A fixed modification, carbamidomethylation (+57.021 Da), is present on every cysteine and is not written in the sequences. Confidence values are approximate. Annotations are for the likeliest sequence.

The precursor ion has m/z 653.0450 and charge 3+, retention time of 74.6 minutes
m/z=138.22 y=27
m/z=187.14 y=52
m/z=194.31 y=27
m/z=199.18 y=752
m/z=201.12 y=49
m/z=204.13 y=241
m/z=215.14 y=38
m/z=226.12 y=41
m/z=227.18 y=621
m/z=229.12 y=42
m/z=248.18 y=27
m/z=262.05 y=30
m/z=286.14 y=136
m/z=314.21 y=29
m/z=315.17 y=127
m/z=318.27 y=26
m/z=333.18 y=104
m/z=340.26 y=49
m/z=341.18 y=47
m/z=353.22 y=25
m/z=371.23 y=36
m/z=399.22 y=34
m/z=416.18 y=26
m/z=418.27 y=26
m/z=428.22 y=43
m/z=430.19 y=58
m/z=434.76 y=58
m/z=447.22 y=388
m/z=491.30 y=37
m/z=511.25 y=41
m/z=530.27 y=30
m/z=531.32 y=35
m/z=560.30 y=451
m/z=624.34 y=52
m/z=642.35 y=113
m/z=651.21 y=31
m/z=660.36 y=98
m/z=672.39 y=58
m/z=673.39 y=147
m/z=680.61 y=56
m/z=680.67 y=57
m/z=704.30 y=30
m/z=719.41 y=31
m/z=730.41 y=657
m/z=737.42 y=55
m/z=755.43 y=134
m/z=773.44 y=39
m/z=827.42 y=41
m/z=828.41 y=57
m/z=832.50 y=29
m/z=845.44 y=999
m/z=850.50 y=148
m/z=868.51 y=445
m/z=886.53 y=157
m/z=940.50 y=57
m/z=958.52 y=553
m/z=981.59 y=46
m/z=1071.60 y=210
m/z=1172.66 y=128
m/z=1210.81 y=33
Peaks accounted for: 187.14 -> int LT-CO, 199.18 -> a2+, 201.12 -> int LS, 204.13 -> y2+, 215.14 -> int LT, 227.18 -> b2+, 229.12 -> int LN[Deamidated], 286.14 -> int LN[Deamidated]G, 314.21 -> int LLS, 315.17 -> y3-H2O+, 333.18 -> y3+, 340.26 -> b3+, 399.22 -> int LLN[Deamidated]G, 430.19 -> y4-NH3+, 447.22 -> y4+, 560.30 -> y5+, 672.39 -> b7+, 673.39 -> y6+, 730.41 -> y7+, 827.42 -> y8-H2O+, 828.41 -> y8-NH3+, 845.44 -> y8+, 868.51 -> b9-H2O+, 886.53 -> b9+, 940.50 -> y9-H2O+, 958.52 -> y9+, 981.59 -> b10-H2O+, 1071.60 -> y10+, 1172.66 -> y11+
Likeliest peptide: LLLSTSGLTLLN[Deamidated]GLLNEGK 0.99
Modified residues: deamidation on N12
Chemical formula: C87H153N21O29
Calculated mass: 1956.1143 Da
Mass error: -0.6 ppm
Explained intensity: 82%
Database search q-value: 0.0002
Protein match: Flotillin family inner membrane protein sll1021 (sll1021, P72929)
Residues: 609-627
Species: Synechocystis sp.
Measured neutral mass: 1956.113 Da
Order not fixed by the main ion series: S4-G7, G18-K19

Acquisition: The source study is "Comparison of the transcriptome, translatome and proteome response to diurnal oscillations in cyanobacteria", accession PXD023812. Source organism: Synechocystis sp. PCC 6803 substr. GT-I. Conditions of this sample: strain: PCC 6803 substrain GT-I; material: cells; medium: BG-11; setting: turbidostat photobioreactor, artificial day-night light regime, 7% CO2. Enzyme: trypsin. Data were collected with HCD fragmentation on Q Exactive HF.